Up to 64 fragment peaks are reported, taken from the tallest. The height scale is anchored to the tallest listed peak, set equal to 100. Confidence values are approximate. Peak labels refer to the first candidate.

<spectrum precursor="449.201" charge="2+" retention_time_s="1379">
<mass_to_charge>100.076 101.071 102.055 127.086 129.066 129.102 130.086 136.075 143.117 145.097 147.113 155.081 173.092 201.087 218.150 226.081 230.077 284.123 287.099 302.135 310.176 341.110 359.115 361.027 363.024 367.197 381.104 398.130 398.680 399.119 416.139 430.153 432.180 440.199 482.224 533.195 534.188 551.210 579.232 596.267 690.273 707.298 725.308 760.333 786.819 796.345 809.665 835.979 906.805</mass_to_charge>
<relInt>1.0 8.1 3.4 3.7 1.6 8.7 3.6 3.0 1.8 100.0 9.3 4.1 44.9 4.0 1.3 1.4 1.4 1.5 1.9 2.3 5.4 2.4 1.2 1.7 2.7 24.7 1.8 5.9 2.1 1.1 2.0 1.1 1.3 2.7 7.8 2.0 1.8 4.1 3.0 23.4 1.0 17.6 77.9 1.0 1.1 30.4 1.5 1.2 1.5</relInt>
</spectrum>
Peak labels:
| m/z | ion |
|---|---|
| 147.11 | y1 |
| 310.18 | y2 |
| 367.20 | y3 |
| 482.22 | y4 |
| 596.27 | y5 |
| 725.31 | y6 |
| 796.35 | y7 |
| 398.68 | y7(2+) |
| 173.09 | b2 |
| 302.14 | b3 |
| 129.10 | y1-H2O |
| 130.09 | y1-NH3 |
| 707.30 | y6-H2O |
| 155.08 | b2-H2O |
| 284.12 | b3-H2O |
| 145.10 | a2 |
| 440.20 | parent-H2O(2+) |
| 201.09 | internal AE |
| 230.08 | internal ND |
| 287.10 | internal NDG |
| 416.14 | internal ENDG |
| 430.15 | internal AEND |
| 102.06 | imm(E) |
| 136.08 | imm(Y) |
Proposed sequence: TAENDGYK, probability 0.99
Chemical formula: C37H56N10O16
Theoretical neutral mass: 896.3876 Da
Intensity explained: 87%
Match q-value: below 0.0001

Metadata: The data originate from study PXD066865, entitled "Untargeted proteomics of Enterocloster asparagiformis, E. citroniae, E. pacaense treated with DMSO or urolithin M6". Sample conditions: material: cell lysate; treatment: vehicle (DMSO); time: 4 h. Digestion was done with trypsin. MS instrument: Orbitrap Fusion.